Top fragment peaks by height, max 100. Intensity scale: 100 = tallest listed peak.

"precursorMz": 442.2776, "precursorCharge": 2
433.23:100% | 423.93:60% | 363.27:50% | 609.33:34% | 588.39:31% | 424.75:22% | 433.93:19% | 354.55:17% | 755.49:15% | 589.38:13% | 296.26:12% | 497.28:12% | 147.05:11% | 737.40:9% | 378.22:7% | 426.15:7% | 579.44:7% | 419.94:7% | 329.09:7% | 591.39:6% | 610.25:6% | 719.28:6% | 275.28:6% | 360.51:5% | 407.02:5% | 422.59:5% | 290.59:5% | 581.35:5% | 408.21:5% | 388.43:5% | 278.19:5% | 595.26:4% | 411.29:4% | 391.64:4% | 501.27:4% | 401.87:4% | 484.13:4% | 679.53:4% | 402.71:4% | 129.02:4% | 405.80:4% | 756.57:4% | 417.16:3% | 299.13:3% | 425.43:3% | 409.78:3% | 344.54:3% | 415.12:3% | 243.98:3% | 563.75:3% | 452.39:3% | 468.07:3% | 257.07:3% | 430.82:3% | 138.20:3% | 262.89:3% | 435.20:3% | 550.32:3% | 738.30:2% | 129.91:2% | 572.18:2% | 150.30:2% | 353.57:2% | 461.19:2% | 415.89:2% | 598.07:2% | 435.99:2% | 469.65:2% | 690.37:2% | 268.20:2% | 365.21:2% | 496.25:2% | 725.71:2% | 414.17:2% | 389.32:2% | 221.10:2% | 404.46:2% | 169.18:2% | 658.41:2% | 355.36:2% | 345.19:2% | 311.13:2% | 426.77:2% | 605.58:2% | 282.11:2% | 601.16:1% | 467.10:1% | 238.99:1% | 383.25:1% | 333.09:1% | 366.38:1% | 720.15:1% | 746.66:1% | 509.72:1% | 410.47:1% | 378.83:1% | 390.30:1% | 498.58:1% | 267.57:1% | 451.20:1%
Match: TGHSLIKK
Est. probability: 99%
Modifications: none
Molecular formula: C39H70N12O11
Precursor mass error: +13.5 ppm
Backbone bonds with an ion: 5 of 7
Order not shown by the fragments: T1-G2, S4-L5
Peak assignments: y_1 (147.05), y_2 (275.28), y_3 (388.43), y_5 (588.39), y_6++ (363.27), b_3 (296.26), b_6 (609.33), b_7 (737.40), b_3-H2O (278.19), b_6-H2O (591.39), p-H2O++ (433.23), y_5 isotope (589.38), b_6 isotope (610.25), b_7 isotope (738.30)

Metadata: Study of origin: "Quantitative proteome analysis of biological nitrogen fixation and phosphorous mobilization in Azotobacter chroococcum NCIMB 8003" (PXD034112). The sample: organism: Azotobacter chroococcum; strain: NCIMB 8003; material: cells. Enzyme: trypsin. Spectra from Orbitrap Fusion, fragmentation method CID. The fragment scans are low resolution (about ±0.5 m/z).